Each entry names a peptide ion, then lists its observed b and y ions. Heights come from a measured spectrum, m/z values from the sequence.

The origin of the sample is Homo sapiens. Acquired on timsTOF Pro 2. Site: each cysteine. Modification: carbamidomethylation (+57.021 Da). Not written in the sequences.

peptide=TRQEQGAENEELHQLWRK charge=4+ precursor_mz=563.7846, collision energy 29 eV
303.214 33 y2
350.672 35 b6^2+
365.722 40 y5^2+
386.191 49 b7^2+
386.215 25 b3
490.793 43 y7^2+
515.257 33 b4
555.314 26 y8^2+
572.255 34 b10^2+
602.377 20 y4
619.836 24 y9^2+
643.316 12 b5
676.857 70 y10^2+
700.337 32 b6
730.436 40 y5
741.378 100 y11^2+
771.374 22 b7
776.897 26 y12^2+
805.408 52 y13^2+
867.495 24 y6
882.419 12 b15^2+
900.417 18 b8
980.579 15 y7

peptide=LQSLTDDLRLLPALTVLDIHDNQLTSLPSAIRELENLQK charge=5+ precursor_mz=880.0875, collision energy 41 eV
242.150 73 b2
329.182 96 b3
442.266 60 b4
502.298 76 y4
521.780 100 b9^2+
578.322 100 b10^2+
634.864 54 b11^2+
699.391 44 y12^2+
773.368 52 b7
775.451 36 b14^2+
799.449 59 y14^2+
849.973 96 y15^2+
875.509 35 b16^2+
970.544 58 y17^2+
989.565 74 b18^2+
1027.566 88 y18^2+
1085.079 91 y19^2+
1153.609 59 y20^2+
1510.859 39 y13
1592.367 86 b29^2+

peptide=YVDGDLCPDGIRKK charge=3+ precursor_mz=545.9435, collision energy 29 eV
378.166 66 b3
407.251 49 y7^2+
435.187 17 b4
487.266 82 y8^2+
543.808 47 y9^2+
544.393 13 y4
601.322 66 y10^2+
601.414 27 y5
629.832 77 y11^2+
687.346 100 y12^2+
716.441 36 y6
736.880 60 y13^2+
745.359 31 b13^2+
813.494 49 y7
973.525 51 y8
1086.609 11 y9

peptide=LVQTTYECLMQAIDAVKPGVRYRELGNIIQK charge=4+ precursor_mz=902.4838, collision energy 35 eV
341.218 81 b3
442.266 79 b4
543.314 73 b5
706.377 21 b6
785.488 53 y7
835.420 100 b7
971.073 40 y17^2+
1120.647 62 y20^2+
1184.677 47 y21^2+

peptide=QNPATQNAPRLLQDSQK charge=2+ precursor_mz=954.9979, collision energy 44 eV
605.289 62 y5
754.348 93 b7
1155.648 100 y10
1269.691 12 y11
1304.707 56 b12
1432.766 82 b13

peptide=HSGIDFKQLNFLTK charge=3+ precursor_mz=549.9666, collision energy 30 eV
225.098 38 b2
248.160 41 y2
282.120 34 b3
361.245 57 y3
457.230 46 b8^2+
496.300 49 y8^2+
508.313 24 y4
510.231 100 b5
513.772 44 b9^2+
569.835 96 y9^2+
570.793 45 b10^2+
622.356 38 y5
657.299 52 b6
700.870 33 b12^2+
712.401 47 y12^2+
735.440 28 y6
751.394 32 b13^2+
755.917 64 y13^2+
785.394 43 b7
863.499 35 y7
913.453 20 b8
991.594 44 y8
1138.662 23 y9